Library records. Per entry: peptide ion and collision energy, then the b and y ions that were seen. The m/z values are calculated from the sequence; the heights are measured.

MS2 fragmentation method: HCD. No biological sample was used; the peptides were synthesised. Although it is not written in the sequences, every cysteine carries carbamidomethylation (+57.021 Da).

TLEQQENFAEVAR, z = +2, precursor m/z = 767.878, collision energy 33
175.1190,30% [y1];215.1390,100% [b2];246.1561,50% [y2];344.1816,28% [b3];345.2245,49% [y3]
472.2402,11% [b4];474.2671,40% [y4];532.2620,2% [y9²⁺];545.3042,63% [y5];596.2913,2% [y10²⁺]
600.2988,5% [b5];692.3726,40% [y6];729.3414,2% [b6];806.4155,61% [y7];935.4581,73% [y8]
990.4527,1% [b8];1063.5167,63% [y9];1191.5753,33% [y10];1320.6179,35% [y11]

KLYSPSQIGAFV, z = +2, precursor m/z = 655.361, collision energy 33
118.0863,15% [y1];242.1863,3% [b2];265.1547,100% [y2];336.1918,2% [y3];338.6869,1% [b6²⁺]
393.2133,2% [y4];402.7162,5% [b7²⁺];405.2496,14% [b3];459.2582,3% [b8²⁺];487.7689,12% [b9²⁺]
492.2816,19% [b4];506.2973,4% [y5];523.2875,3% [b10²⁺];589.3344,2% [b5];804.4250,53% [b7]
818.4407,3% [y8];905.4727,1% [y9];917.5091,19% [b8];974.5306,36% [b9];1045.5676,90% [b10]
1192.6361,10% [b11]

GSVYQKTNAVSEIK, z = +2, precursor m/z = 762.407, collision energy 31
147.1128,38% [y1];244.1292,29% [b3];260.1969,56% [y2];389.2395,9% [y3];407.1925,26% [b4]
475.2405,9% [b9²⁺];476.2715,50% [y4];495.2849,9% [y9²⁺];535.2511,15% [b5];559.3142,9% [y10²⁺]
568.2908,6% [b11²⁺];575.3399,15% [y5];640.8459,44% [y11²⁺];646.3770,12% [y6];663.3461,6% [b6]
690.3801,15% [y12²⁺];733.8961,6% [y13²⁺];760.4199,29% [y7];764.3937,12% [b7];861.4677,94% [y8]
949.4738,15% [b9];989.5626,100% [y9];1048.5422,12% [b10];1117.6212,47% [y10];1135.5742,9% [b11]
1264.6168,18% [b12];1280.6844,35% [y11];1377.7009,6% [b13]

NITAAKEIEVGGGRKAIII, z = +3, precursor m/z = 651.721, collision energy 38
132.1019,26% [y1];228.1343,78% [b2];245.1860,26% [y2];329.1819,35% [b3];400.2191,26% [b4]
471.2562,9% [b5];492.3217,4% [y10²⁺];599.3511,9% [b6];613.3850,9% [y12²⁺];728.3937,17% [b7]
741.9537,26% [y14²⁺];777.4723,9% [y15²⁺];798.4468,22% [b16²⁺];812.9908,9% [y16²⁺];827.5461,17% [y8]
854.9888,13% [b17²⁺];863.5147,22% [y17²⁺];884.5676,100% [y9];970.5204,9% [b9];983.6360,52% [y10]
1112.6786,48% [y11];1225.7627,35% [y12];1354.8053,26% [y13];1482.9003,4% [y14]

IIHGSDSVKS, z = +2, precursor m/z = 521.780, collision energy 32
234.1448,31% [y2];340.1665,14% [y7²⁺];364.2343,28% [b3];408.6960,100% [y8²⁺];465.2380,11% [y9²⁺]
622.3043,10% [y6];623.3148,10% [b6];679.3257,52% [y7];710.3468,20% [b7];809.4152,15% [b8]
816.3846,40% [y8]

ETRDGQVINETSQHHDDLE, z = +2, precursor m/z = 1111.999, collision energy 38
231.0975,4% [b2];261.1445,6% [y2];387.1987,21% [b3];502.2256,46% [b4];507.2542,5% [b9²⁺]
541.2309,12% [y9²⁺];559.2471,19% [b5];628.2573,100% [y5];687.3057,30% [b6];765.3162,33% [y6]
786.3741,44% [b7];798.3741,9% [b14²⁺];866.9035,9% [b15²⁺];899.4581,45% [b8];924.4170,18% [b16²⁺]
980.4068,6% [y8];981.9305,25% [b17²⁺];1013.5010,32% [b9];1038.4725,4% [b18²⁺];1142.5437,30% [b10]
1243.5913,11% [b11];1330.6233,21% [b12];1458.6819,44% [b13];1595.7408,23% [b14]

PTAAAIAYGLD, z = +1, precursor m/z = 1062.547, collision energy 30
199.1077,9% [b2];270.1448,23% [b3];304.1503,2% [y3];341.1819,50% [b4];412.2191,100% [b5]
467.2137,5% [y4];525.3031,44% [b6];538.2507,2% [y5];596.3402,33% [b7];759.4036,5% [b8]
816.4250,9% [b9]

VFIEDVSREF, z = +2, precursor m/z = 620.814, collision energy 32
166.0863,3% [y1];247.1441,60% [b2];360.2282,6% [b3];451.2299,4% [y3];497.7456,1% [y8²⁺]
538.2620,19% [y4];604.2977,2% [b5];637.3304,28% [y5];752.3574,58% [y6];881.4000,100% [y7]
946.4993,3% [b8];994.4840,99% [y8];1141.5524,19% [y9]

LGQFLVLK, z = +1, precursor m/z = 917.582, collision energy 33
147.1128,15% [y1];171.1128,6% [b2];260.1969,21% [y2];299.1714,77% [b3];359.2653,43% [y3]
446.2398,89% [b4];472.3493,37% [y4];559.3239,100% [b5];619.4178,23% [y5];658.3923,66% [b6]
771.4763,18% [b7];804.4978,8% [y7]

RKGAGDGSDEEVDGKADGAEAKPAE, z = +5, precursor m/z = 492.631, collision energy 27
148.0604,12% [y1];219.0975,3% [y2];258.1448,1% [y5²⁺];285.2033,1% [b2];293.1588,4% [b6²⁺]
316.1503,49% [y3];321.6695,2% [b7²⁺];358.1847,1% [y7²⁺];365.1855,5% [b8²⁺];413.2619,1% [b4]
422.6990,75% [b9²⁺];444.2453,10% [y4];453.2246,3% [y14³⁺];487.2203,79% [b10²⁺];515.2824,26% [y5]
524.9131,2% [b16³⁺];543.7749,2% [y11²⁺];551.7416,100% [b11²⁺];572.2856,24% [y12²⁺];582.2626,10% [b18³⁺]
585.3104,7% [b6];601.2758,9% [b12²⁺];605.9417,4% [b19³⁺];606.6060,1% [y18³⁺];629.7991,78% [y13²⁺]
642.3318,2% [b7];644.3250,19% [y6];648.9558,1% [b20³⁺];658.7893,6% [b13²⁺];679.3333,30% [y14²⁺]
687.3000,4% [b14²⁺];715.3621,3% [y7];729.3638,4% [b8];743.8546,4% [y15²⁺];751.3475,3% [b15²⁺]
772.3835,5% [y8];786.8661,3% [b16²⁺];844.3907,9% [b9];872.8903,2% [b18²⁺];887.4105,4% [y9]
908.4088,2% [b19²⁺];958.4476,6% [y10];973.4333,4% [b10];1102.4760,1% [b11]

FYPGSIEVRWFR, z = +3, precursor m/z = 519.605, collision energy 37
175.1190,13% [y1];311.1390,2% [b2];322.1874,2% [y2];382.2217,15% [y5²⁺];446.7430,2% [y6²⁺]
503.2851,2% [y7²⁺];508.2667,5% [y3];546.8011,11% [y8²⁺];575.3118,58% [y9²⁺];623.8382,100% [y10²⁺]
705.3699,2% [y11²⁺];763.4362,2% [y5]

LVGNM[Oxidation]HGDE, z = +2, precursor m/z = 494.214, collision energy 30
148.0604,3% [y1];213.1598,26% [b2];270.1812,2% [b3];388.1374,1% [y7²⁺];437.6716,11% [y8²⁺]
457.1678,14% [y4];604.2031,5% [y5];718.2461,4% [y6];775.2675,100% [y7];874.3359,18% [y8]

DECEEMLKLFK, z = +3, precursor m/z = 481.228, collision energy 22
147.1128,2% [y1];245.0768,19% [b2];294.1812,1% [y2];390.2460,3% [y6²⁺];405.1075,2% [b3]
407.2653,2% [y3];454.7673,5% [y7²⁺];519.2886,16% [y8²⁺];535.3602,1% [y4];599.3040,100% [y9²⁺]
663.8253,3% [y10²⁺];908.5274,1% [y7]

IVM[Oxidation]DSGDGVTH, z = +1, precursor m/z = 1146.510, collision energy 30
156.0768,42% [y1];257.1244,100% [y2];356.1928,16% [y3];360.1952,22% [b3];413.2143,82% [y4]
528.2413,16% [y5];585.2627,24% [y6];672.2947,74% [y7];734.3026,20% [b7];787.3217,23% [y8]
791.3240,17% [b8];890.3924,19% [b9];934.3571,17% [y9];991.4401,14% [b10]